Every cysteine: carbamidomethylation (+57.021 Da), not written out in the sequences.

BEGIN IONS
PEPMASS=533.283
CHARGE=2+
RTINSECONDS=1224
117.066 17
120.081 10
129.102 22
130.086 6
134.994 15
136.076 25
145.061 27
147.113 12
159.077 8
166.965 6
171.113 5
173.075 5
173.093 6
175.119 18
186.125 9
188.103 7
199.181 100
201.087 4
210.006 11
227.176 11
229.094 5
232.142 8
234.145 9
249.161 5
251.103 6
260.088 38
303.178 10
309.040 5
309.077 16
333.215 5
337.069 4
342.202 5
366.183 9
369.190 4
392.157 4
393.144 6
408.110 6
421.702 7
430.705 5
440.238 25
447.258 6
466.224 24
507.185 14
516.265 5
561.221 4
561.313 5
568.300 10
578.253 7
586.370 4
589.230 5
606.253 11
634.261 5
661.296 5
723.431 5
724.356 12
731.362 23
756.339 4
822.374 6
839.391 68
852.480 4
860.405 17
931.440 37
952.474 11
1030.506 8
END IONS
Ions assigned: 147.113 y1, 234.145 y2, 333.215 y3, 447.258 y4, 839.391 y7, 952.474 y8, 227.176 b2, 342.202 b3, 129.102 y1-H2O, 130.086 y1-NH3, 199.181 a2, 392.157 int YNN, 393.144 int DYN, 507.185 int DYNN, 136.076 imm Y
Peptide call: LIDYNNVSK (prob. 0.99)
PTMs: none
Chemical formula: C47H76N12O16
Share of listed intensity explained: 37%
Bond coverage: 7 of 8
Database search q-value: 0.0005

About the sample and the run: Experimental condition: organism: Plasmodium falciparum; strain: NF54; extract: streptavidin pull-down of biotinylated proteins; method: nanoLC-MS/MS Orbitrap Exploris 480 DDA positive mode. The digesting enzyme was trypsin. Fragmentation technique: HCD.